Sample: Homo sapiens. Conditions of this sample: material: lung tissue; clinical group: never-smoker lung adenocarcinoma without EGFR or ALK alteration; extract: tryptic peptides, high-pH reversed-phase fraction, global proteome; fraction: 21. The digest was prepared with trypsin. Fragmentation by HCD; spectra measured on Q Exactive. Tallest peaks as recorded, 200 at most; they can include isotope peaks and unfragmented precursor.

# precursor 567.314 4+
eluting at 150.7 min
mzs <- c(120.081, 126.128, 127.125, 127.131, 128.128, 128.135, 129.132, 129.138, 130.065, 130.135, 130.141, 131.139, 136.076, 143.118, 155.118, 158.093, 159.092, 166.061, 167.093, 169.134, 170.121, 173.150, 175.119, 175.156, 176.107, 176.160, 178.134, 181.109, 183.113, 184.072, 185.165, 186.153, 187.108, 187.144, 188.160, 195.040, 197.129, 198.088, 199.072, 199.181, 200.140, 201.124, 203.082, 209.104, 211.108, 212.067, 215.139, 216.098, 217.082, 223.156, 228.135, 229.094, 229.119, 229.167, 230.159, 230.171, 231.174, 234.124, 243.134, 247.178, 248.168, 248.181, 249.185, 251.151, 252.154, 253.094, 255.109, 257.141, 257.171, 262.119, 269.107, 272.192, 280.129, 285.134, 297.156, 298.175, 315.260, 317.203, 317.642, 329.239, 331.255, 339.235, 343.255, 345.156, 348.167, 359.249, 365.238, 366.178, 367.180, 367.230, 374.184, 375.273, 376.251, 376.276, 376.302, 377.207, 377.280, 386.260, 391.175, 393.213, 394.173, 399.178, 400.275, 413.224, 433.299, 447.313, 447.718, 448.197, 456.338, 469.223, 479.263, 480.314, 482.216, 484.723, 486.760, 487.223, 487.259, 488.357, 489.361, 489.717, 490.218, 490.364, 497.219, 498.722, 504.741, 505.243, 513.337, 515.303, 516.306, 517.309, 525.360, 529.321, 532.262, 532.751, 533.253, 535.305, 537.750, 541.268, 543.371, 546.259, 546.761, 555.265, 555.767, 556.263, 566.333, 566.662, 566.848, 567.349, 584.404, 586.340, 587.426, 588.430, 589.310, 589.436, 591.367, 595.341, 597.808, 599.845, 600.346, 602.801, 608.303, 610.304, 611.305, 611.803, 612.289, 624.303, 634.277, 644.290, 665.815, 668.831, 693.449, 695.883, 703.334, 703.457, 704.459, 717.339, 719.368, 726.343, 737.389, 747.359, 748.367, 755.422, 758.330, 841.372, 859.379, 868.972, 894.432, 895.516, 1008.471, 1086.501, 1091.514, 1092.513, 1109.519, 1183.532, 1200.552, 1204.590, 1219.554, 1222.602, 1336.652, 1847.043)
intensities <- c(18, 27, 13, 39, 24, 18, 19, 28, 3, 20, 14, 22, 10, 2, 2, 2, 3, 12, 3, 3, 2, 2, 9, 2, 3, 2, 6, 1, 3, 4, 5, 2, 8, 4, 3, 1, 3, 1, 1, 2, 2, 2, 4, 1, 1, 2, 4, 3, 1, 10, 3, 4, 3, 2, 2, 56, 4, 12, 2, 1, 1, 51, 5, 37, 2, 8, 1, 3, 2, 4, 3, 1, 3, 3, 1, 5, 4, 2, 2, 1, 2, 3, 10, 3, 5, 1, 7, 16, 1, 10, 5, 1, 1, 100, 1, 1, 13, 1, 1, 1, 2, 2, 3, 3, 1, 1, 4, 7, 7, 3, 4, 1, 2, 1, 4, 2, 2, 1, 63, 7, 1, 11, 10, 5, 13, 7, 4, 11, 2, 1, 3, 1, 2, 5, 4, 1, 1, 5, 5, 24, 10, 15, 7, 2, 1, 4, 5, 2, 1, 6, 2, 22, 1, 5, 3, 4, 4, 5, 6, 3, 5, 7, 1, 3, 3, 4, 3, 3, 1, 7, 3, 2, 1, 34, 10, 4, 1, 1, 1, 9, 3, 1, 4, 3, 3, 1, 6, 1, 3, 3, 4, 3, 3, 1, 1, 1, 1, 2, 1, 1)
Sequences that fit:
1. LHDLMHFNTLNNIDVIK[TMT6plex] (prob. 90%)
Calculated monoisotopic mass: 2265.2143 Da; Explained intensity: 67%; Cleavages seen: 14 of 16; Taxon: Homo sapiens; Measured neutral mass: 2265.227 Da
Assignments: 376.276 y1+, 489.361 y2+, 230.171 cleaved tag, 127.131 reporter ion, 251.151 b2+, 703.457 y4+, 129.138 reporter ion, 126.128 reporter ion, 546.259 b9-H2O++, 128.128 reporter ion, 131.139 reporter ion, 588.430 y3+, 130.135 reporter ion, 129.132 reporter ion, 120.081 imm F, 128.135 reporter ion, 366.178 b3+, 555.265 b9++, 130.141 reporter ion, 127.125 reporter ion, 504.741 b8++, 377.280 y1+ M+1, 234.124 int. FN-CO, 490.364 y2+ M+1, 704.459 y4+ M+1, 546.761 b9-H2O++ M+1, 223.156 a2+, 497.219 int. HDLM, 747.359 b6+, 253.094 int. HD, 610.304 b5+, 668.831 b11++, 555.767 b9++ M+1, 505.243 b8++ M+1, 894.432 b7+, 589.436 y3+ M+1, 374.184 b6++, 348.167 b3-H2O+, 447.718 b7++, 229.094 int. NN, 215.139 int. TL, 231.174 cleaved tag M+1, 717.339 b12-NH3++, 479.263 b4+, 187.144 int. TL-CO, 1091.514 b9-H2O+, 262.119 int. FN, 285.134 int. HF, 229.119 int. DL, 611.803 b10++, 216.098 int. NT, 1092.513 b9-H2O+ M+1, 748.367 b6+ M+1, 1109.519 b9+, 197.129 int. TL-H2O, 228.135 int. LN, 602.801 b10-H2O++, 1008.471 b8+, 269.107 int. MH, 257.141 int. HF-CO, 201.124 int. DL-CO, 252.154 b2+ M+1, 399.178 int. HFN, 200.140 int. LN-CO, 556.263 b9++ M+2, 1222.602 b10+, 367.180 b3+ M+1, 1336.652 b11+, 719.368 a6+, 1204.590 b10-H2O+, 611.305 b5+ M+1, 198.088 int. NT-H2O, 359.249 y1-NH3+